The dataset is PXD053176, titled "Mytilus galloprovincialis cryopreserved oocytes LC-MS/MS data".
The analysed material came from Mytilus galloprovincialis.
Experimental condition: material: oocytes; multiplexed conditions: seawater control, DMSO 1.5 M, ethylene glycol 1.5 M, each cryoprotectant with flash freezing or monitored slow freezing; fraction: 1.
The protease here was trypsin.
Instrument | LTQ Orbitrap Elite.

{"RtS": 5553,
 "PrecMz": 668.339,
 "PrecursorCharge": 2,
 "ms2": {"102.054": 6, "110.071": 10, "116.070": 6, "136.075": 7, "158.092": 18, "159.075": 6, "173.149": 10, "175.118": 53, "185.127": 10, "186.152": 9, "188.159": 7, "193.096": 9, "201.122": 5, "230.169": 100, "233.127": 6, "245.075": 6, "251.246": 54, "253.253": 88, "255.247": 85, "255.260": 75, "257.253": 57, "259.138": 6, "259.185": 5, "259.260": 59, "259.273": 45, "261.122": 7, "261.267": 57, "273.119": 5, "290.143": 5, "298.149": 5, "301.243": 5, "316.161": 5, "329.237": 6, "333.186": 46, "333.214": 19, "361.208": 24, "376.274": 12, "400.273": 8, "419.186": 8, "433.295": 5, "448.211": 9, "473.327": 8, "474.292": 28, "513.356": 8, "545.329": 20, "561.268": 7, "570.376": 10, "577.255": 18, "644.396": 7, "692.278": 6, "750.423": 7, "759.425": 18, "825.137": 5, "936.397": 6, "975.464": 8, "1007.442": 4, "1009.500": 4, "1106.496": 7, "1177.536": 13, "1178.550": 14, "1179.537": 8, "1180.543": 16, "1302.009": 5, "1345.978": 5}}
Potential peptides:
- [+229.1629]-MLAVDEDGTR (99%)
Modified residues: a TMT 6/10/11-plex tag on the N-terminus
Chemical formula: C52[13C]4H95N14[15N]O20S
Intensity explained: 33%
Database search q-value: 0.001
Protein: CD109 antigen (MGAL_10B025419, A0A8B6DG16)
Order not fixed by the main ion series: G8-T9
Labelled peaks: y1 175.118; y3 333.186; y4 448.211; y5 577.255; y6 692.278; y9 975.464; b1 361.208; b2 474.292; b3 545.329; b4 644.396; b5 759.425; y1-NH3 158.092; y2-NH3 259.138; y3-NH3 316.161; a1 333.214; immonium E 102.054; intact tag 230.169